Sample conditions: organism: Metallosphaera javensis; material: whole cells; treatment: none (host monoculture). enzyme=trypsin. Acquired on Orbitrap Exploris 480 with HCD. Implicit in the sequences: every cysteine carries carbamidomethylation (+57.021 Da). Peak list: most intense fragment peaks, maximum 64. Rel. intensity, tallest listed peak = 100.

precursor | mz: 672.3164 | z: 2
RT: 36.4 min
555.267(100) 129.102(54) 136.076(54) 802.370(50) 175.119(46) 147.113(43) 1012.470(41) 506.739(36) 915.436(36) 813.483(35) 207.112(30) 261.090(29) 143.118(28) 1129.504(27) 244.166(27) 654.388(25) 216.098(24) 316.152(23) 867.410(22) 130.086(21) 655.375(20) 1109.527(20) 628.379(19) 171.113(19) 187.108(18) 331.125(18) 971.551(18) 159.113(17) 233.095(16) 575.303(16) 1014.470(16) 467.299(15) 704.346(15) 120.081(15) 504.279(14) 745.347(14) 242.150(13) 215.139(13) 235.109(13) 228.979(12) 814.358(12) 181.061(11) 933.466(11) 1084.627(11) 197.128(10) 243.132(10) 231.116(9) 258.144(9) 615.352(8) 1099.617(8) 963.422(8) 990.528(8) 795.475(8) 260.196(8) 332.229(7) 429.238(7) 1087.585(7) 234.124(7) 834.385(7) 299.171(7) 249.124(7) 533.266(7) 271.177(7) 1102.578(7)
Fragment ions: 147.113 y(1) +K | 814.358 y(6) | 915.436 y(7) +T | 1012.470 y(8) +P | 506.739 y(8)++ | 1109.527 y(9) +P | 555.267 y(9)++ | 235.109 b(2) +AY | 129.102 y(1)-H2O | 130.086 y(1)-NH3 | 258.144 y(2)-H2O | 207.112 a(2) | 120.081 imm F | 136.076 imm Y
Best match: AYPPTFNYNEK
Confidence: near certain
Alternatives: none in contention
Mods: none | Molecular formula: C63H86N14O19 | Monoisotopic mass: 1342.6194 Da | Precursor error: -0.8 ppm | Bond coverage: 5 of 10 | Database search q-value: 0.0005 | Residues whose order the peaks leave open: A1-Y2, F6-E10